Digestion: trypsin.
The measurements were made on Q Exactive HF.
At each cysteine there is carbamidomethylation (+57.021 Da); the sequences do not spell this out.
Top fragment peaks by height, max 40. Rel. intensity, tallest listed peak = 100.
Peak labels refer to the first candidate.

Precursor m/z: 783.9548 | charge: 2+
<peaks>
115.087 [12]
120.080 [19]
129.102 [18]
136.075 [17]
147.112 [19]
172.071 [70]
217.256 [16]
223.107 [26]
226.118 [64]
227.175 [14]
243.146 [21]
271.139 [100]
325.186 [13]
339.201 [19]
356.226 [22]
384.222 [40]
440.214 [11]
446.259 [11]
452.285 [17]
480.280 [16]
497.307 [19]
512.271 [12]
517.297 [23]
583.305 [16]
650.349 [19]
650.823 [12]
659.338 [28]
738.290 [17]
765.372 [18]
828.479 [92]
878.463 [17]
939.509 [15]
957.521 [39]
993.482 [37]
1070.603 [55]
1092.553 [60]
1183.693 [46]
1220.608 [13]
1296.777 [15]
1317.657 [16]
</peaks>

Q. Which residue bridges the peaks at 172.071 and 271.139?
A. The gap is 99.068, which matches valine (V), residue mass 99.068.

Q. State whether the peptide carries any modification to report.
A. Nope.

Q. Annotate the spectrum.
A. 271.139 = b3, 828.479 = y8, 172.071 = b2, 1070.603 = y10, 1183.693 = y11, 384.222 = b4, 957.521 = y9, 517.297 = y5, 356.226 = a4, 243.146 = a3, 497.307 = b5, 147.112 = y1, 129.102 = y1-H2O, 480.280 = b5-NH3, 583.305 = int PTIAEA, 939.509 = y9-H2O, 1296.777 = y12, 227.175 = int IL, 512.271 = int PTIAE, 446.259 = y4

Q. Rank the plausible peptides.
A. {"GNVILLEPTIAEAVK": "probable, 90%"}

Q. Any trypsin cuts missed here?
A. No, none.

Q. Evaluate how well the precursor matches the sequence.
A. Error -5.0 ppm vs. calculated m/z 783.9587.

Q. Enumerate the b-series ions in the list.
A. b2, b3, b4 and b5.

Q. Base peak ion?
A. m/z 271.139 is identified as b3, representing the first 3 residues (GNV), charge 1+.